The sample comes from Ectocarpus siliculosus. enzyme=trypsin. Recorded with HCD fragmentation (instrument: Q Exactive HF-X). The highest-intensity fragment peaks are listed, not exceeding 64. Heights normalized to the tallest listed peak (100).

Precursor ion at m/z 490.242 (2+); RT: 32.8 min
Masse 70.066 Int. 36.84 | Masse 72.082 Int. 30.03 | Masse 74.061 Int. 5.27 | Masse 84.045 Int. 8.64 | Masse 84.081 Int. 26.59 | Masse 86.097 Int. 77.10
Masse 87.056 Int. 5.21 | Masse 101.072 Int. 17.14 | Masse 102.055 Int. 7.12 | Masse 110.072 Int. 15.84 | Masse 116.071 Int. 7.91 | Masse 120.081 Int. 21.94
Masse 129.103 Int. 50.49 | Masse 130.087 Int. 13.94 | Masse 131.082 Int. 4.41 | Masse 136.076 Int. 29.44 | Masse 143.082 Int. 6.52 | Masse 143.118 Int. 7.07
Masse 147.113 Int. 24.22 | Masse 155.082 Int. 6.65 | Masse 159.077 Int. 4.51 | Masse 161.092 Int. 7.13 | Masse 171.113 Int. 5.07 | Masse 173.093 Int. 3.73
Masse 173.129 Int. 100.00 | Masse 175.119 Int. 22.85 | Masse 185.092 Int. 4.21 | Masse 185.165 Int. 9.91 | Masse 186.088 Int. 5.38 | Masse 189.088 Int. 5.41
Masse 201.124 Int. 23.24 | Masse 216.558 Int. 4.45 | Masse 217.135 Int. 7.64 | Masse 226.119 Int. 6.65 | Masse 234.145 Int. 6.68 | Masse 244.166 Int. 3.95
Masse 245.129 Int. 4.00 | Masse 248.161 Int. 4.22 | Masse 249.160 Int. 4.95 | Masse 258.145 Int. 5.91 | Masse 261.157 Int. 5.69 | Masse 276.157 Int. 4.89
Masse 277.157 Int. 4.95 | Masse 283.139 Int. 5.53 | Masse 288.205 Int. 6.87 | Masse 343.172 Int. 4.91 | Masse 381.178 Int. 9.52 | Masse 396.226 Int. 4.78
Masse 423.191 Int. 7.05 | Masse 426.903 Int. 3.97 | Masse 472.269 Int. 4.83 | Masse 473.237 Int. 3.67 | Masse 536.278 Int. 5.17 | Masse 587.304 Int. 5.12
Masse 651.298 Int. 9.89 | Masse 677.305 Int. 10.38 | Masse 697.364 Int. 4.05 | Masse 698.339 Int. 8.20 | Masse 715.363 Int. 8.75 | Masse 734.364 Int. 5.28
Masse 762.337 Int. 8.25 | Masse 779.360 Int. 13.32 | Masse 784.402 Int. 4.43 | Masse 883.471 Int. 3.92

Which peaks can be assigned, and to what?
y1 +K (147.113) | y2 +E (276.157) | y3 +M(+15.99) (423.191) | y4 +L (536.278) | y5 +D (651.298) | y6 +Q (779.360) | b2 +SL (201.124) | y1-H2O (129.103) | y1-NH3 (130.087) | y2-H2O (258.145) | y5-CH4SO (587.304) | y6-CH4SO (715.363) | y6-NH3 (762.337) | y6-H2O^2+ (381.178) | a2 (173.129) | E-H2O immonium (84.045) | K-NH3 immonium (84.081) | L/I immonium (86.097) | Q immonium (101.072) | E immonium (102.055)

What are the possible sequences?
SLQDLM(+15.99)EK (0.99)

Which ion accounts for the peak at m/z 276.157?
The signal at m/z 276.157 is annotated y2: the last 2 residues (EK), charge 1+.

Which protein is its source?
Uncharacterized protein (Esi_0186_0017, D8LH17), residues 202 to 209.